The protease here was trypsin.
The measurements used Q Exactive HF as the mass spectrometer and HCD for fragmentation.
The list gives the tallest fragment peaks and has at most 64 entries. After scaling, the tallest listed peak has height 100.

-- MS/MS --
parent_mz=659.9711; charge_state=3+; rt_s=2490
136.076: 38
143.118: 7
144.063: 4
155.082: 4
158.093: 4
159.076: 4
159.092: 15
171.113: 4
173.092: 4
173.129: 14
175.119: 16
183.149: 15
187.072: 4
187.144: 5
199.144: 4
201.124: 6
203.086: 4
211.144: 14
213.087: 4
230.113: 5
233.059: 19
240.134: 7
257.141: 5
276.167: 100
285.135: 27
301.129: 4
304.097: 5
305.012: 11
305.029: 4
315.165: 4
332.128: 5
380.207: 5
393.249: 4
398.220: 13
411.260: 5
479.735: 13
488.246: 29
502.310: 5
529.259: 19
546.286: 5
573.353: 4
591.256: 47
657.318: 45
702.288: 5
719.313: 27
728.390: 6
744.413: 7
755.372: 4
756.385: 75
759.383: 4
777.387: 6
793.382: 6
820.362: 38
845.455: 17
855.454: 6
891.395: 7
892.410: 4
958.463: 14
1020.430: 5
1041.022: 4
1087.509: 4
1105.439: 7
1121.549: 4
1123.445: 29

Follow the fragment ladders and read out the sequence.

Since the precursor at m/z 659.9711 has charge 3+, its neutral mass is 1976.891 Da.

y series (read from the C-terminus; start 19.018, water plus a proton):
y1 175.119: +156.101 = R
y2 276.167: +101.048 = T
y4 488.246: +212.079 = tentatively D + P, order unknown
y5 591.256: +103.010 = C
y6 719.313: +128.057 = Q
y7 820.362: +101.049 = T
y8 891.395: +71.033 = A
y10 1123.445: +232.050 = tentatively C + E, order unknown
Mass difference, last y ion to MH+: 854.45 = unidentified residues

Start at 1.007 (a proton) and follow the b series from the N-terminus:
b2 285.135: +284.128 = tentatively F + H, order unknown
b3 398.220: +113.085 = L/I
b4 529.259: +131.039 = M
b5 657.318: +128.059 = Q
b6 756.385: +99.067 = V
b7 855.454: +99.069 = V
b8 958.463: +103.009 = C
b9 1087.509: +129.046 = E

So far the sequence reads [284.128 Da]LMQVVCEATQC[212.079 Da]TR, with masses in place of the unread parts. Leu and Ile weigh the same, so both are written L.

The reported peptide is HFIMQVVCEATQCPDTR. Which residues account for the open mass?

284.128 Da is HF, whose residues add up to 284.127.
212.079 Da is PD, whose residues add up to 212.080.
Calculated mass 1976.891 Da; observed 1976.891 Da.

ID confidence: 0.99
Matched peaks:
AT-18 internal: 155.08
y1-17: 158.09
AT internal: 173.09
y1: 175.12
VV internal: 199.14
VC internal: 203.09
PD internal: 213.09
TQ internal: 230.11
CE internal: 233.06
a2: 257.14
y2: 276.17
b2: 285.14
CEA internal: 304.10
VCE internal: 332.13
b3-18: 380.21
b3: 398.22
b8^2: 479.74
y4: 488.25
b4: 529.26
y5: 591.26
b5: 657.32
y6-17: 702.29
y6: 719.31
a6: 728.39
b6: 756.39
y7: 820.36
b7: 855.45
y8: 891.40
b8: 958.46
b9: 1087.51
y10-18: 1105.44
y10: 1123.45